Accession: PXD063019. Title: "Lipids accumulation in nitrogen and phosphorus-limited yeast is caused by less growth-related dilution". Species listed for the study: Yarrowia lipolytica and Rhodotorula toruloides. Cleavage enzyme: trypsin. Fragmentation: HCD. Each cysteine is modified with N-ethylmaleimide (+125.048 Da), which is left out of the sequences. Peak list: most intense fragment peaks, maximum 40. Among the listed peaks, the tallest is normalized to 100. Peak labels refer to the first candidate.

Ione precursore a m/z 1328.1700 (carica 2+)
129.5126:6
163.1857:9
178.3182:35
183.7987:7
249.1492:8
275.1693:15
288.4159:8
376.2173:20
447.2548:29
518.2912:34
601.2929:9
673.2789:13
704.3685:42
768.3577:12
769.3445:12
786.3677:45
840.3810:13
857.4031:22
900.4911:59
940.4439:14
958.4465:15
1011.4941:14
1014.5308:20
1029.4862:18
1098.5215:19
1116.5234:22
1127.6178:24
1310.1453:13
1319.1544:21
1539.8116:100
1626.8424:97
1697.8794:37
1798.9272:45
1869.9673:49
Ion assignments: y3 = 275.1693, y4 = 376.2173, y5 = 447.2548, y6 = 518.2912, y7 = 704.3685, b9-H2O = 768.3577, b9-NH3 = 769.3445, b9 = 786.3677, b10-NH3 = 840.3810, b10 = 857.4031, y9 = 900.4911, b11-H2O = 940.4439, b11 = 958.4465, y10 = 1014.5308, b12 = 1029.4862, b13-H2O = 1098.5215, b13 = 1116.5234, y11 = 1127.6178, prec-H2O^2+ = 1319.1544, y15 = 1539.8116, y16 = 1626.8424, y17 = 1697.8794, y18 = 1798.9272, y19 = 1869.9673
Possible peptides: {"NAASTGGNIATASPISDLNPVWAATGAK": "98%"}
Modifications: none | Formula: C114H183N33O40 | Theoretical neutral mass: 2654.3300 Da | Mass error: -1.7 ppm | Explained intensity: 86% | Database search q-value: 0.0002 | Precursor neutral mass: 2654.325 Da | Order not fixed by the main ion series: N1-I9, P14-D17, P20-V21, G26-K28